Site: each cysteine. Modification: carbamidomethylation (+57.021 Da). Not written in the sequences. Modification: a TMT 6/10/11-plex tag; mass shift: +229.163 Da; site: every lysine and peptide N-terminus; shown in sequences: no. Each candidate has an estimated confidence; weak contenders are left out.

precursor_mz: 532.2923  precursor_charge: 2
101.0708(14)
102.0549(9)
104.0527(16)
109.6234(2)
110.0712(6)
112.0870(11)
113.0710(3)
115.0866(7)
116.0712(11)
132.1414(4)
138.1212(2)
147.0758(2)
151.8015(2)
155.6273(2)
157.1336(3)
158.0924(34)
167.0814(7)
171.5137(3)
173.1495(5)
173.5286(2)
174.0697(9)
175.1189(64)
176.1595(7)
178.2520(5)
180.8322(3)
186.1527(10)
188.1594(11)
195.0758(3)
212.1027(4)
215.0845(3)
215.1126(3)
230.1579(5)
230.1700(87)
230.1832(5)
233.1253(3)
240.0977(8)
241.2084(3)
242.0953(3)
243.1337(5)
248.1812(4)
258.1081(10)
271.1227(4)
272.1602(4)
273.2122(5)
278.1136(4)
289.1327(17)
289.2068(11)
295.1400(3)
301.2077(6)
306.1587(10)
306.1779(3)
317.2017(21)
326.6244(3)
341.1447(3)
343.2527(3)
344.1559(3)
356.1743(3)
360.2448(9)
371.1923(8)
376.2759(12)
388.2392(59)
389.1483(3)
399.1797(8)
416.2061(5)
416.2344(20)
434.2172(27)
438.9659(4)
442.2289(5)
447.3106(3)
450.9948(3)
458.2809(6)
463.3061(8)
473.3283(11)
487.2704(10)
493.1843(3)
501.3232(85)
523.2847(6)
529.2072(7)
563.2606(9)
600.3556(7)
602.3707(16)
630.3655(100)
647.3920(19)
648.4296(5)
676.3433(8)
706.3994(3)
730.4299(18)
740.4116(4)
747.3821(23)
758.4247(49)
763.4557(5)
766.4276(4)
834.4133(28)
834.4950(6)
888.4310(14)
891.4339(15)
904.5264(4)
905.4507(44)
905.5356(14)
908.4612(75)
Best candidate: SALEQMR
Confidence: confident, 99%
Elemental formula: C41[13C]4H79N12[15N]O14S; Precursor mass error: +0.5 ppm; Protein: Cytoplasmic dynein 1 heavy chain 1 (DYNC1H1, Q14204); Location: 60-66; Measured neutral mass: 1062.570 Da; Order not shown by the fragments: none
Fragment ions:
175.1189: y(1)
306.1587: y(2)
434.2172: y(3)
563.2606: y(4)
676.3433: y(5)
747.3821: y(6)
317.2017: b(1)
388.2392: b(2)
501.3232: b(3)
630.3655: b(4)
758.4247: b(5)
158.0924: y(1)-NH3
289.1327: y(2)-NH3
416.2061: y(3)-H2O
740.4116: b(5)-H2O
289.2068: a(1)
360.2448: a(2)
473.3283: a(3)
602.3707: a(4)
730.4299: a(5)
523.2847: prec-H2O 2+
240.0977: internal EQ-H2O
243.1337: internal LE
258.1081: internal EQ
371.1923: internal LEQ
389.1483: internal EQM
442.2289: internal ALEQ
101.0708: imm Q
102.0549: imm E
104.0527: imm M
112.0870: imm R-NH3
230.1700: intact tag

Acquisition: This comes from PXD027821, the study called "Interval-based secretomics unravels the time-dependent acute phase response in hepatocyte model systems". Taxon: Homo sapiens. Experimental condition: material: secretome (cell culture supernatant). Enzyme used for proteolysis: trypsin. Measurements were performed with Q Exactive as the instrument.